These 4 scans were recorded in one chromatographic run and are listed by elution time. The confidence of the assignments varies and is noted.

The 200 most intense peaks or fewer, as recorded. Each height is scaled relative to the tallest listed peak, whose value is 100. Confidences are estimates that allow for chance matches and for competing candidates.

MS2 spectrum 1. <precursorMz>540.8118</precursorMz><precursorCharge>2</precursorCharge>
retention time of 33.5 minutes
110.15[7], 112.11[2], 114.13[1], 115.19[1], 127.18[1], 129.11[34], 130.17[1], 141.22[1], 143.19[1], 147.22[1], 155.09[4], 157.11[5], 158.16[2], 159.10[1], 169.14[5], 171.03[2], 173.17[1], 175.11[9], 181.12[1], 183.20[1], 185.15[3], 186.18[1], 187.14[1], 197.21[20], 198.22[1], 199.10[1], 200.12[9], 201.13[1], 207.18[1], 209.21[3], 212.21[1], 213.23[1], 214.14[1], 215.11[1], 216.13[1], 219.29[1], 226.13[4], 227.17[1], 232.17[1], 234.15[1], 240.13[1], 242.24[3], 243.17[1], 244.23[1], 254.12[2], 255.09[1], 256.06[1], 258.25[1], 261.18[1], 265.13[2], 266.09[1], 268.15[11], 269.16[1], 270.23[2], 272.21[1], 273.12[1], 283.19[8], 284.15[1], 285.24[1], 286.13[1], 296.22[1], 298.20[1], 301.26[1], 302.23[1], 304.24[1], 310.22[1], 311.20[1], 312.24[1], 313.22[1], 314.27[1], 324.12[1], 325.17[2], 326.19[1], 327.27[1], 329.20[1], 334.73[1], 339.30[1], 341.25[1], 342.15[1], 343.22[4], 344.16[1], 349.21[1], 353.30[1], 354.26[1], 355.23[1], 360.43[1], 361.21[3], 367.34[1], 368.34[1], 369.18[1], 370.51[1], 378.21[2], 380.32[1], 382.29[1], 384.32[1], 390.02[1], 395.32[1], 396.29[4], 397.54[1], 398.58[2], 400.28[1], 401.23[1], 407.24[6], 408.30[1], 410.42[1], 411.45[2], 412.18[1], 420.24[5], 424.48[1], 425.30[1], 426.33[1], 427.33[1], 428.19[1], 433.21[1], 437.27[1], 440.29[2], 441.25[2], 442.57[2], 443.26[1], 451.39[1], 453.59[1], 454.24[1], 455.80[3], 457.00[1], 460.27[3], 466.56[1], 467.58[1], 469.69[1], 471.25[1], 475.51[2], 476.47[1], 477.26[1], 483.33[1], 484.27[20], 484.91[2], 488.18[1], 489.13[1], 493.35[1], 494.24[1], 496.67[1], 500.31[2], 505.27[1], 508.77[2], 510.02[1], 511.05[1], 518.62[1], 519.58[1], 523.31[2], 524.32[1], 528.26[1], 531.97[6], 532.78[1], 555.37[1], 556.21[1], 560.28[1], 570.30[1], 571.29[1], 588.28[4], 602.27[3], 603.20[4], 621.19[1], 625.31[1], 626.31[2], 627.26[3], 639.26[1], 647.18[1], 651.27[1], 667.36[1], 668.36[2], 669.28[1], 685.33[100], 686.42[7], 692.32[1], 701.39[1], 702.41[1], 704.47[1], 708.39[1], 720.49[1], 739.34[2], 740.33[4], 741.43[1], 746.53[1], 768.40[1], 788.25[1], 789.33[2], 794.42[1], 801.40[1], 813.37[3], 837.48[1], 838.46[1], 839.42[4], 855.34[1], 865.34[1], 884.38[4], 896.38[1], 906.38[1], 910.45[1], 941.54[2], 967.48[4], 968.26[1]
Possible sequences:
- (+26.02)-IGAKPQVGER: 0.70
Explained peaks:
y(1): 175.11
y(3): 361.21
y(4): 460.27
y(5): 588.28
y(6): 685.33
y(7): 813.37
y(7)++: 407.24
b(2): 197.21
b(3): 268.15
b(4): 396.29
y(1)-H2O: 157.11
y(6)-NH3: 668.36
b(4)-H2O: 378.21
a(1): 112.11
a(2): 169.14
p-H2O++: 531.97
y(6)-NH3 iso1: 669.28
y(6) iso1: 686.42

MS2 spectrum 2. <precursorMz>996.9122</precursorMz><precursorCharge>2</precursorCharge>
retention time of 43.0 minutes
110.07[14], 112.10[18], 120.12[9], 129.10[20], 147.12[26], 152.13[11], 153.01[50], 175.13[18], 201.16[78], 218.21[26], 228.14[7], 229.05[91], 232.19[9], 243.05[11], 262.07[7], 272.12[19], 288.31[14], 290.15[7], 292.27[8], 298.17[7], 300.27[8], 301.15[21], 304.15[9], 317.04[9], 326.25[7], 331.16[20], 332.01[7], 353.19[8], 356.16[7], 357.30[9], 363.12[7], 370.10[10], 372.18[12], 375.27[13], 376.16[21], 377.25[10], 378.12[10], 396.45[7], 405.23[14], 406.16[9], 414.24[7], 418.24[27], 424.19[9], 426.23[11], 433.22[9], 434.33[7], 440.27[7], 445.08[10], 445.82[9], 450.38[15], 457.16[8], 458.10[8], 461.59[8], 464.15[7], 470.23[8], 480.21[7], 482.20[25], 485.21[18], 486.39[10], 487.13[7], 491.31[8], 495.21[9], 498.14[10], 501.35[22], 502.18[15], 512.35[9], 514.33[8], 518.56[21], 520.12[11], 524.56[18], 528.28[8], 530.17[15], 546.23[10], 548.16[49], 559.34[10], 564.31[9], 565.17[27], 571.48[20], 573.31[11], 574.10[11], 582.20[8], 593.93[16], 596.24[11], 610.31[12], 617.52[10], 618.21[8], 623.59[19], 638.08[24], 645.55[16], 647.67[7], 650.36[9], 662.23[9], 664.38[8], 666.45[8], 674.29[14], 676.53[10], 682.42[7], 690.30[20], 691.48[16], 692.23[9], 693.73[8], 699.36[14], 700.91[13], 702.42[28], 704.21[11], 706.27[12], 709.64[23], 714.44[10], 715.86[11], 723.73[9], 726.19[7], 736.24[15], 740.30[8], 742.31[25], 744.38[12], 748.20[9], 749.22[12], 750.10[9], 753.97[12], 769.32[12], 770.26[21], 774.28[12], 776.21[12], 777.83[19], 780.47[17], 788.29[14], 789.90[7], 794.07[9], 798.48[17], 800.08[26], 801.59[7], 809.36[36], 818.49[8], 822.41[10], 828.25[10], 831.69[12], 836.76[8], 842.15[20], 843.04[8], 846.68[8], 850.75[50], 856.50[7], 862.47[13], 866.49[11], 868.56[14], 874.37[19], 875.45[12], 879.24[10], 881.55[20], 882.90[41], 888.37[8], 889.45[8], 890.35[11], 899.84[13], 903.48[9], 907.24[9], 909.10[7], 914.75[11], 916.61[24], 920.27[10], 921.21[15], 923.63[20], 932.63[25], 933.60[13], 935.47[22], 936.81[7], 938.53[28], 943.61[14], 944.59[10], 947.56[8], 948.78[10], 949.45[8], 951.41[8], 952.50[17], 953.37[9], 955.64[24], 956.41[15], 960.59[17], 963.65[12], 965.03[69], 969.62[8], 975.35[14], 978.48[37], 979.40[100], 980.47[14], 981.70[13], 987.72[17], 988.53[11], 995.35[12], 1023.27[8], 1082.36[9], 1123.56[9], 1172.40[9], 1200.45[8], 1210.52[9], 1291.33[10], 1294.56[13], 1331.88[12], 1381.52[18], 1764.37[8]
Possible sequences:
- PMFGDNGSGMHC(+57.02)HM(+15.99)SLAK: 0.98
Molecular formula: C81H125N25O26S4
Precursor error: -0.6 ppm
Share of listed intensity explained: 19%
Explained peaks:
y(1): 147.12
y(2): 218.21
y(3): 331.16
y(4): 418.24
y(6): 702.42
y(7): 862.47
y(12)++: 666.45
y(15)++: 809.36
y(16)++: 882.90
b(2): 229.05
b(3): 376.16
b(4): 433.22
b(5): 548.16
b(6): 662.23
y(1)-H2O: 129.10
b(5)-H2O: 530.17
b(8)-H2O: 788.29
a(2): 201.16
immonium H: 110.07
immonium F: 120.12

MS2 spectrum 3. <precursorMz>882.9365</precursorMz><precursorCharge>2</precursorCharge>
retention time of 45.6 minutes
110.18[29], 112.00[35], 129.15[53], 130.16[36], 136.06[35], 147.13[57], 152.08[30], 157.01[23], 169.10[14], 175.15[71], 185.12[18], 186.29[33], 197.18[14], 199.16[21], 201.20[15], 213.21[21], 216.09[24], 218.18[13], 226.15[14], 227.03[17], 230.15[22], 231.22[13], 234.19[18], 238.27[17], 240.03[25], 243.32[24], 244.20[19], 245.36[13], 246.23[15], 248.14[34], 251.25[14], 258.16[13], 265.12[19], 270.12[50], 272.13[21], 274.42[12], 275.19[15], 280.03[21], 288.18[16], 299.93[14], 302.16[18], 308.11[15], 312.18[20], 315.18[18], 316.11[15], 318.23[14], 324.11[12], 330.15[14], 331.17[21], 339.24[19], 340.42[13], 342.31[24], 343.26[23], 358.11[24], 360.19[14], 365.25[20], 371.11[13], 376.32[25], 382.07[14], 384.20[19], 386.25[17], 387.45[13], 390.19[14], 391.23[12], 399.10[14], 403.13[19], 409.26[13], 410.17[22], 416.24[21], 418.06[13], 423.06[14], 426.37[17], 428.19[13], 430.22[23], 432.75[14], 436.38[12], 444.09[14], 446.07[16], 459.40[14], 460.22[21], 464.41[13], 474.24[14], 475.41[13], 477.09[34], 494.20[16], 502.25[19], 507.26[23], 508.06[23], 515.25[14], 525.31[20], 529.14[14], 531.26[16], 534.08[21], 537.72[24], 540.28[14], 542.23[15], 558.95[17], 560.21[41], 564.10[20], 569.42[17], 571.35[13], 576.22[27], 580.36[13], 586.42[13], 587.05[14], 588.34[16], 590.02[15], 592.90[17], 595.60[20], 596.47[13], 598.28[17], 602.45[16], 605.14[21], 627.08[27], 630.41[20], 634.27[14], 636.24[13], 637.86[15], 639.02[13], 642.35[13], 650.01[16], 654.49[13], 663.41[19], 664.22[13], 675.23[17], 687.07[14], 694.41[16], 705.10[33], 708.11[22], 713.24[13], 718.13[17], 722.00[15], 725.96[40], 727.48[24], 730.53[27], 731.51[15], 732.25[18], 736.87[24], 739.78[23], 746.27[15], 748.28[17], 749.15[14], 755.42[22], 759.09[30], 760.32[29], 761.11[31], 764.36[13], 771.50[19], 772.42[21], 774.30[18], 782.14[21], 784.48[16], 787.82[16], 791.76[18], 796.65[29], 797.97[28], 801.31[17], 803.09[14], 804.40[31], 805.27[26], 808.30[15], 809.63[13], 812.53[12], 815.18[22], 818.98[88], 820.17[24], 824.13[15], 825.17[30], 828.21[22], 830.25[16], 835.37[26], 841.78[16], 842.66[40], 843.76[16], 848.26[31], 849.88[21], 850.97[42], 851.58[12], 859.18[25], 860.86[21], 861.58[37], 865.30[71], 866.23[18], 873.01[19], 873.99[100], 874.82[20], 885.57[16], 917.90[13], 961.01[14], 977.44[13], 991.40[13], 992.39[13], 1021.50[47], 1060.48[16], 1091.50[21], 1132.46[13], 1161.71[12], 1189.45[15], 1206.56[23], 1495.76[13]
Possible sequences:
- GVIC(+57.02)EK(+57.02)C(+57.02)GVEVTQTK: 0.75
Explained peaks:
y(1): 147.13
y(2): 248.14
y(4): 477.09
y(5): 576.22
y(7): 804.40
y(8): 861.58
y(9): 1021.50
y(10): 1206.56
y(12): 1495.76
b(2): 157.01
b(3): 270.12
b(4): 430.22
b(9): 1060.48
b(10): 1189.45
y(2)-H2O: 230.15
y(4)-NH3: 460.22
a(5): 531.26
a(2) or y(1)-H2O: 129.15
p-H2O++: 873.99

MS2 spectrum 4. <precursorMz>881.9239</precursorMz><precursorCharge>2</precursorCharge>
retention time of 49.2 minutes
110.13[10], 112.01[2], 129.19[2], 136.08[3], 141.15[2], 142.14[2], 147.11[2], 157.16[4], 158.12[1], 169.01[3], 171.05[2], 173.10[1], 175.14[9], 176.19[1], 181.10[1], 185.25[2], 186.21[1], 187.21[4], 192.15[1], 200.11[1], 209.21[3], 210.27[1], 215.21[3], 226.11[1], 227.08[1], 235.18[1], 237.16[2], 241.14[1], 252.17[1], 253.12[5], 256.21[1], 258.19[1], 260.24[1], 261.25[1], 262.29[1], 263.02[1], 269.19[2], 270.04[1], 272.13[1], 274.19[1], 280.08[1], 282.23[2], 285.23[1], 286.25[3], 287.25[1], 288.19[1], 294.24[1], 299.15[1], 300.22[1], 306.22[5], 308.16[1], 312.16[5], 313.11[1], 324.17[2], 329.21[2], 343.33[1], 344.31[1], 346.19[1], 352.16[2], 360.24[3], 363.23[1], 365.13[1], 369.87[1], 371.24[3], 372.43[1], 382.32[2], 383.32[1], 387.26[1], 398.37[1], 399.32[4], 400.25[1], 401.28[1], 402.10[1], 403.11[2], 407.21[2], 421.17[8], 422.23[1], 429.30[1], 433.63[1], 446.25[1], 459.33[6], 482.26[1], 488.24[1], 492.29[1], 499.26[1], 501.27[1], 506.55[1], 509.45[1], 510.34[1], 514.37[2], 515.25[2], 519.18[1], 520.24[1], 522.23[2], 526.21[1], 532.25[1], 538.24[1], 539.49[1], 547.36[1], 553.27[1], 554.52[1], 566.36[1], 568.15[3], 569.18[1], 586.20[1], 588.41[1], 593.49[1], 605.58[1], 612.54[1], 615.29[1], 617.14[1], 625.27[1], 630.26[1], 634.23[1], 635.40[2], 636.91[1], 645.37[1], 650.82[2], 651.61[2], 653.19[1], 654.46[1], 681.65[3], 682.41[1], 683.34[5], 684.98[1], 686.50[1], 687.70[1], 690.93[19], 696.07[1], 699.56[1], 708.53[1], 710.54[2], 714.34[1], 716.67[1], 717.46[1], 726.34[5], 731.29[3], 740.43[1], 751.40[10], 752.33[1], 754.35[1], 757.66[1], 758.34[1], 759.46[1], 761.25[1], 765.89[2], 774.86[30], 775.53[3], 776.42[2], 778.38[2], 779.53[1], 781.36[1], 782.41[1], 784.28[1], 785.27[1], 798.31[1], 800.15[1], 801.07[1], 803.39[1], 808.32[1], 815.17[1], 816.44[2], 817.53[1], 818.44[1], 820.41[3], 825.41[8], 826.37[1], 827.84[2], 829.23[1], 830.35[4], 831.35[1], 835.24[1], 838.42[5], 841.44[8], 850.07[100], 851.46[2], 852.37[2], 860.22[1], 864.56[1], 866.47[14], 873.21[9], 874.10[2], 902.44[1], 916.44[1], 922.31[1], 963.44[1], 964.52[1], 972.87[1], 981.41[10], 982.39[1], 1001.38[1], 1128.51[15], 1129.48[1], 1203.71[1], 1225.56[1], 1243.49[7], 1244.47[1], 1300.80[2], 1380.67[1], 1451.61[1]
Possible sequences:
- ITPAHDFN(+0.98)DYEVGKR: 0.99
Molecular formula: C78H115N21O26
Precursor error: +0.6 ppm
Share of listed intensity explained: 34%
Explained peaks:
y(1): 175.14
y(3): 360.24
y(4): 459.33
y(6): 751.40
y(7): 866.47
y(8): 981.41
y(9): 1128.51
y(10): 1243.49
y(11)++: 690.93
y(12)++: 726.34
y(13)++: 774.86
y(14)++: 825.41
b(2): 215.21
b(3): 312.16
y(1)-H2O: 157.16
y(2)-NH3: 286.25
y(13)-H2O++: 765.89
a(2): 187.21
p-H2O++: 873.21
immonium H: 110.13
immonium Y: 136.08
y(6) iso1: 752.33
y(8) iso1: 982.39
y(9) iso1: 1129.48
y(10) iso1: 1244.47

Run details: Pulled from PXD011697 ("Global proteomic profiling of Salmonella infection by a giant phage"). The material is from Salmonella phage SPN3US. Conditions of this sample: material: cells; medium: M9CA medium with glucose. The proteins were cleaved with trypsin. Acquisition instrument: Orbitrap Fusion Lumos. Fragment tolerance: 0.5 m/z.